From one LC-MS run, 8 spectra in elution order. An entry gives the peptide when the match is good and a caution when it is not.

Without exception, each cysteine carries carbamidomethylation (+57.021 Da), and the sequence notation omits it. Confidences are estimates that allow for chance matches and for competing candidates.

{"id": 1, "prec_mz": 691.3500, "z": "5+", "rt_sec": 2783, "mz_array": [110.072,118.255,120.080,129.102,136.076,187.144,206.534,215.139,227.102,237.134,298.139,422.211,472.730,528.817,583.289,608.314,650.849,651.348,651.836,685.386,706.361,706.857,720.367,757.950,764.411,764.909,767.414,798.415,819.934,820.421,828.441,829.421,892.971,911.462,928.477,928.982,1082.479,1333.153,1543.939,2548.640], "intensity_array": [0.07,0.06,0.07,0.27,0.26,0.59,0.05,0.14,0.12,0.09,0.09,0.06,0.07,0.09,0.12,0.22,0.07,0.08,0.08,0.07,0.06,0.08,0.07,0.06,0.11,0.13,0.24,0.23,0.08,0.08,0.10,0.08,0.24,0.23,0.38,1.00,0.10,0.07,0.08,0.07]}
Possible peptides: {"VHGQATGEKLTAYTATPEAIYGTSHVAISPSHR as its M+2 isotope": "uncertain"}
Annotation: imm. H 110.072, imm. Y 136.076, b2 237.134, int. PEA 298.139, b4 422.211, y5 583.289, y13^2 706.361, y13^2 isotope 706.857, b14-H2O^2 720.367, y7 767.414, y15^2 798.415, y17^2 911.462, b18^2 928.477, b18^2 isotope 928.982

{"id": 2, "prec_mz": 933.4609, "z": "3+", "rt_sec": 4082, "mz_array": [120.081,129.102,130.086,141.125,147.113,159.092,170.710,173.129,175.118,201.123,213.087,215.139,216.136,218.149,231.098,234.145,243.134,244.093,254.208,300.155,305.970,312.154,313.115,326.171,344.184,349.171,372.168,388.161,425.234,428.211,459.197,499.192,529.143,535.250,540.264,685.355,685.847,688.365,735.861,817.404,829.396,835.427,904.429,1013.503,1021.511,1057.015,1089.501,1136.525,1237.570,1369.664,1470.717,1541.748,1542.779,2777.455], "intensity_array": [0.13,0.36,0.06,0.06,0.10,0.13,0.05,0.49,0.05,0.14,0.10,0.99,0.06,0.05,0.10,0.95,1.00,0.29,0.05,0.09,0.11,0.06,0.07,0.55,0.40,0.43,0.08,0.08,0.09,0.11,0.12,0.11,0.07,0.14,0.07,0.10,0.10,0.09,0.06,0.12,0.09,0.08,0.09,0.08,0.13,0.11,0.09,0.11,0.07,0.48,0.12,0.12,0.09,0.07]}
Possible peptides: {"IETVNESWNALATPSDKLFFWN[+0.9840]SK": "secure"}
Modifications: deamidation on N22
Molecular formula: C129H188N30O40
Mass error: +0.3 ppm
Annotation: imm. F 120.081, y1-H2O 129.102, y1-NH3 130.086, y1 147.113, imm. W 159.092, int. TV-CO 173.129, int. TV 201.123, int. ET-H2O 213.087, a2 215.139, y2-H2O 216.136, int. ET 231.098, y2 234.145, b2 243.134, int. NE 244.093, b3-H2O 326.171, b3 344.184, y3 349.171, int. WNA 372.168, int. SWN 388.161, b4-H2O 425.234, int. PSDK 428.211, int. SWNA 459.197, y4 535.250, b5-NH3 540.264, y11^2 685.355, int. PSDKLF 688.365, y12^2 735.861, y6 829.396, y17^2 1013.503, y18^2 1057.015, y11 1369.664, y12 1470.717, y13 1541.748

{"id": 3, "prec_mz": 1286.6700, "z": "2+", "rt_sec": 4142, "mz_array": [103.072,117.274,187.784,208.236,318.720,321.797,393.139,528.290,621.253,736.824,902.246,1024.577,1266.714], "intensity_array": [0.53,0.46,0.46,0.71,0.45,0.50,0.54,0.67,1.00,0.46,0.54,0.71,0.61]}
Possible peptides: {"GGYDVEIKNITDELGVLGVAGPQAR as its M+1 isotope": "outside chance", "GGYDVEIKN[+0.9840]ITDELGVLGVAGPQAR": "outside chance"}
The extra dalton could be deamidation or an isotope peak.
Annotation, assuming the first: b4 393.139, y5 528.290, b6 621.253, y11 1024.577, y13 1266.714

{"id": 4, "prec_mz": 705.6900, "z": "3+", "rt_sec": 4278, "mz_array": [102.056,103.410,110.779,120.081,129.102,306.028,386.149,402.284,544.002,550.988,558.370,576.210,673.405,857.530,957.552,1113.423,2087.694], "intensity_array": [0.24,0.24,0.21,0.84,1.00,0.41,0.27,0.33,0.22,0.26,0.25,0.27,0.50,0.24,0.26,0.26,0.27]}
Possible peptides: {"KYWLTCFEEALDGVVKR as its M+1 isotope": "probable"}
Modifications: only the fixed ones
Molecular formula: C97H148N24O27S
Annotation: imm. E 102.056, imm. F 120.081, y3 402.284, y5 558.370, y6 673.405, y8 857.530

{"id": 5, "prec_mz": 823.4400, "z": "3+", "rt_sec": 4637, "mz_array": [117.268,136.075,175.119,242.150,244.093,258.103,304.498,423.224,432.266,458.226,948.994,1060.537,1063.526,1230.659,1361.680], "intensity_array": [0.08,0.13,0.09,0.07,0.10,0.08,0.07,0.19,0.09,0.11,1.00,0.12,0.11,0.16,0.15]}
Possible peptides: {"LTDAGIPPEVIMGIFSNISSIHR as its M+1 isotope": "probable"}
Modifications: none
Molecular formula: C110H179N29O33S
Annotation: y1 175.119, int. AGI 242.150, int. DAG 244.093, int. PPEV 423.224, b5 458.226, y17^2 948.994, y9 1060.537, y11 1230.659, y12 1361.680

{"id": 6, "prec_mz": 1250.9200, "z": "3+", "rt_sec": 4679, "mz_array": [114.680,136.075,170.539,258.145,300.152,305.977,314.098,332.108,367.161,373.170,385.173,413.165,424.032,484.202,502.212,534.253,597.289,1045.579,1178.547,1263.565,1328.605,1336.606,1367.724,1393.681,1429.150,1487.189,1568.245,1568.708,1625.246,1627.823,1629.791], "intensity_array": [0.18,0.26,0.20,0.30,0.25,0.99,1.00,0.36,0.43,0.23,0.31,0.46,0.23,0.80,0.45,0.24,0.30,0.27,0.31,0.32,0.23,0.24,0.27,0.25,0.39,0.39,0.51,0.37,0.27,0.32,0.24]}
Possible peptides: {"EDSVALYDAIMNAGQEEGIDNFGTYAMNALRLEK as its M+2 isotope": "uncertain", "EDSVALYDAIMN[+0.9840]AGQEEGIDNFGTYAMNALRLEK as its M+1 isotope": "outside chance"}
The extra dalton could be deamidation or an isotope peak.
Annotation, assuming the first: imm. Y 136.075, y2-H2O 258.145, int. DAI 300.152, b3-H2O 314.098, b3 332.108, int. DSVA 373.170, b4-H2O 413.165, b5-H2O 484.202, b5 502.212, b6-H2O 597.289, y9 1045.579, y21^2 1178.547, y24^2 1336.606, y14 1627.823

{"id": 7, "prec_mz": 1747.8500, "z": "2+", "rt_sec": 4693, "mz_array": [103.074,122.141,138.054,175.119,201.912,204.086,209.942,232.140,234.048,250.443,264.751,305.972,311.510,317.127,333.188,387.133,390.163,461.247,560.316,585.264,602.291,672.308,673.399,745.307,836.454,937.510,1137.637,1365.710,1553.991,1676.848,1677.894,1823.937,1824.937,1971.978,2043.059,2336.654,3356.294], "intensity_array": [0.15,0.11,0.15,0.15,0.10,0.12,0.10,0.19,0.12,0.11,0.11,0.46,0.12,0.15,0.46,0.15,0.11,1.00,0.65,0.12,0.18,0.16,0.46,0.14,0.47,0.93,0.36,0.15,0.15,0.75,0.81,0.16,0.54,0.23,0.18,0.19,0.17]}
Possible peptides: {"ATIANMCPEYGATAAFFPVDEVSITYLVQTGR as its M+2 isotope": "probable"}
Modifications: only the fixed ones
Molecular formula: C156H238N38O49S2
Annotation: y1 175.119, y2 232.140, int. ANM 317.127, y3 333.188, int. CPE 387.133, int. PEY 390.163, y4 461.247, y5 560.316, b6-NH3 585.264, b6 602.291, y6 673.399, b7-NH3 745.307, y8 937.510

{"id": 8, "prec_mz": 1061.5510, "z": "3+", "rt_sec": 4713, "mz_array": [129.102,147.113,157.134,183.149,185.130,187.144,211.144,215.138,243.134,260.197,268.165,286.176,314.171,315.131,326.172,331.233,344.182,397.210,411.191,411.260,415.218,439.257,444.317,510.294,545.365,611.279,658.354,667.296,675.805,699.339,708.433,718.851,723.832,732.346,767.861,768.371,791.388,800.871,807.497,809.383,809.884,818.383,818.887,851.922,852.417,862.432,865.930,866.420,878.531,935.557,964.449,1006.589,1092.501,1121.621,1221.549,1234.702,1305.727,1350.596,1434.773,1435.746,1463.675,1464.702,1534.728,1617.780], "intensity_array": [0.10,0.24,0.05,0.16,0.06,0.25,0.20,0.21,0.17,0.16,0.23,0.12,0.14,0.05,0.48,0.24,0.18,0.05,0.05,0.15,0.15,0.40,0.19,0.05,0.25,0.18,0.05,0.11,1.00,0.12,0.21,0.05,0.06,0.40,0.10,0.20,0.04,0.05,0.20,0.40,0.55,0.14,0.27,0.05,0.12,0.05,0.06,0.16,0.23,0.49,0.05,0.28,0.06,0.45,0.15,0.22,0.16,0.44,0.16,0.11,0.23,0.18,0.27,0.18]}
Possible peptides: {"[+26.0157]-LADLMEQHQEELATIEALDAGAVYTLALK": "probable"}
Modifications: an acetaldehyde adduct on the N-terminus
Mass error: +3.0 ppm
Annotation: y1-H2O 129.102, y1 147.113, int. LA-CO 157.134, a2 183.149, int. LA 185.130, int. TI-CO 187.144, b2 211.144, int. TI 215.138, int. EL 243.134, y2 260.197, int. LAT-H2O 268.165, int. LAT 286.176, int. ELA 314.171, int. DAGA 315.131, b3 326.172, y3 331.233, int. TIE 344.182, a4 411.260, int. ELAT 415.218, b4 439.257, y4 444.317, y5 545.365, b10^2 611.279, b11-NH3^2 667.296, b11^2 675.805, b6 699.339, y6 708.433, b12-NH3^2 723.832, b12^2 732.346, b13^2 767.861, y7 807.497, b7-H2O 809.383, b14-NH3^2 809.884, b14^2 818.383, b15-H2O^2 865.930, b15-NH3^2 866.420, y8 878.531, y9 935.557, b8 964.449, y10 1006.589, b9 1092.501, y11 1121.621, b10 1221.549, y12 1234.702, y13 1305.727, b11 1350.596, y14 1434.773, b12 1463.675, b13 1534.728, b14-H2O 1617.780

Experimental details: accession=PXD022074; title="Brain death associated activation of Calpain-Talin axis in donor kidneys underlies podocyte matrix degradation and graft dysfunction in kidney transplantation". Derived from Homo sapiens. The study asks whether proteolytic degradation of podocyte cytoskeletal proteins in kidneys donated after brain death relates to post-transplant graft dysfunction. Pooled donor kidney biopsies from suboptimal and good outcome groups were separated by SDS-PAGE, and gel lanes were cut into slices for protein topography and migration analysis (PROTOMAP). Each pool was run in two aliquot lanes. Recorded for this sample: run type: fraction series; material: kidney cortex biopsy, pooled; fraction: gel slice 08. The proteins were cleaved with trypsin. Recorded on Q Exactive HF.